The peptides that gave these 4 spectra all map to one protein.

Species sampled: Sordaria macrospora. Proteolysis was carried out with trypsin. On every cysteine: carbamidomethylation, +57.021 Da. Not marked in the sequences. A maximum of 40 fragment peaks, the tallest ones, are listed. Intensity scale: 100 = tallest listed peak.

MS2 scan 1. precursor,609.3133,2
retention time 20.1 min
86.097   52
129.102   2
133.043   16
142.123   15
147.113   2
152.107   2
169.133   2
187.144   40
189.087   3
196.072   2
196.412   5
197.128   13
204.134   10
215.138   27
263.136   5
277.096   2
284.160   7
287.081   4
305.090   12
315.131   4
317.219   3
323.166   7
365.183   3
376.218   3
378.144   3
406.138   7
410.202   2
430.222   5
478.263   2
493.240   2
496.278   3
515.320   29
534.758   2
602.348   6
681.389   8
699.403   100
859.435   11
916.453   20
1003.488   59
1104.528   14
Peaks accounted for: 147.113 is y1, 204.134 is y2, 317.219 is y3, 515.320 is y5, 602.348 is y6, 699.403 is y7, 859.435 is y8, 430.222 is y8++, 916.453 is y9, 1003.488 is y10, 1104.528 is y11, 215.138 is b2, 129.102 is y1-H2O, 681.389 is y7-H2O, 493.240 is y10-H2O++, 197.128 is b2-H2O, 284.160 is b3-H2O, 187.144 is a2, 189.087 is internal-TS, 287.081 is internal-SGC-H2O, 305.090 is internal-SGC, 406.138 is internal-TSGC, 496.278 is internal-PSPTL, 86.097 is imm. L/I, 133.043 is imm. C(cam)
First choice: ITSGCPSPTLGK
Confidence: 99%
Alternatives: none found

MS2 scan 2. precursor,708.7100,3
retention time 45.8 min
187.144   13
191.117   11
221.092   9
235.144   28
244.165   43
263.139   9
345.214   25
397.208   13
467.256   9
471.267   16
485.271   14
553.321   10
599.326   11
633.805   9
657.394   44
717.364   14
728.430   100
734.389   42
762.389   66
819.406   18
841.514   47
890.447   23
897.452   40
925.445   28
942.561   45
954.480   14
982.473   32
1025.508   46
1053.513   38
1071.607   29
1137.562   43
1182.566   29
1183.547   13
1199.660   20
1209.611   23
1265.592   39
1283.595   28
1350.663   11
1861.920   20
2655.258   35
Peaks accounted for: 244.165 is y2, 345.214 is y3, 657.394 is y6, 728.430 is y7, 841.514 is y8, 942.561 is y9, 1071.607 is y10, 1199.660 is y12, 471.267 is b4, 599.326 is b6, 762.389 is b7, 925.445 is b8, 982.473 is b9, 1053.513 is b10, 1182.566 is b11, 1283.595 is b12, 890.447 is b17++, 263.139 is b5-NH3++, 1265.592 is b12-H2O, 897.452 is a8, 954.480 is a9, 221.092 is internal-GY
First choice: RKADAGYYGAETIAAQLTPK
Confidence: 99%
Alternatives: none found

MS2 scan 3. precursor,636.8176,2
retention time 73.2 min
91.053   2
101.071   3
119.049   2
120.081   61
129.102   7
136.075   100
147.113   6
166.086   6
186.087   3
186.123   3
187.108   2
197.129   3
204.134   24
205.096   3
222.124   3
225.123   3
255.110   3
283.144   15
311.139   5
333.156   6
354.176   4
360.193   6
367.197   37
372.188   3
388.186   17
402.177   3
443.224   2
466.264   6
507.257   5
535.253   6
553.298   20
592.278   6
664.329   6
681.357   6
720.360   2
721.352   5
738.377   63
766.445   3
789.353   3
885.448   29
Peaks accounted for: 147.113 is y1, 204.134 is y2, 367.197 is y3, 466.264 is y4, 553.298 is y5, 681.357 is y6, 738.377 is y7, 885.448 is y8, 443.224 is y8++, 225.123 is b2, 388.186 is b3, 535.253 is b4, 592.278 is b5, 129.102 is y1-H2O, 186.123 is y2-H2O, 187.108 is y2-NH3, 664.329 is y6-NH3, 720.360 is y7-H2O, 721.352 is y7-NH3, 789.353 is b7-H2O, 197.129 is a2, 360.193 is a3, 507.257 is a4, 186.087 is internal-GQ, 205.096 is internal-FG, 283.144 is internal-YF-CO, 311.139 is internal-YF, 333.156 is internal-FGQ, 372.188 is internal-GQSV, 101.071 is imm. Q, 120.081 is imm. F, 136.075 is imm. Y
First choice: [Gln->pyro-Glu]-QLYFGQSVYGK
Confidence: 99%
Alternatives: none found

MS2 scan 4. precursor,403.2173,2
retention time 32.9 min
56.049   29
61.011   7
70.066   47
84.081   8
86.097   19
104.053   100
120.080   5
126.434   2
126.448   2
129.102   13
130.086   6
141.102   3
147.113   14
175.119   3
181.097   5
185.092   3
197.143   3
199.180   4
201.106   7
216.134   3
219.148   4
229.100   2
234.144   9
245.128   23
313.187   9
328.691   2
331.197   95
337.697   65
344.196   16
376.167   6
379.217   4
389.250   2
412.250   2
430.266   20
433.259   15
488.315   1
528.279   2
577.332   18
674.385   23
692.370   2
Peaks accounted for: 147.113 is y1, 234.144 is y2, 331.197 is y3, 430.266 is y4, 577.332 is y5, 674.385 is y6, 337.697 is y6++, 229.100 is b2, 376.167 is b3, 129.102 is y1-H2O, 130.086 is y1-NH3, 216.134 is y2-H2O, 313.187 is y3-H2O, 412.250 is y4-H2O, 328.691 is y6-H2O++, 201.106 is a2, 185.092 is internal-PS, 245.128 is internal-PF, 344.196 is internal-PFV, 528.279 is internal-PFVPS, 70.066 is imm. P, 84.081 is imm. K-NH3, 104.053 is imm. M, 120.080 is imm. F
First choice: MPFVPSK
Confidence: 99%
Alternatives: none found

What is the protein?
Aminomethyltransferase (SMACR_04291, A0A8S9A1M3).

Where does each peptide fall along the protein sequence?
QLYFGQSVYGK (248-258), RKADAGYYGAETIAAQLTPK (351-370), ITSGCPSPTLGK (410-421), MPFVPSK (455-461).

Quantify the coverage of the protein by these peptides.
The protein has 466 residues and they cover 50 of them (11%).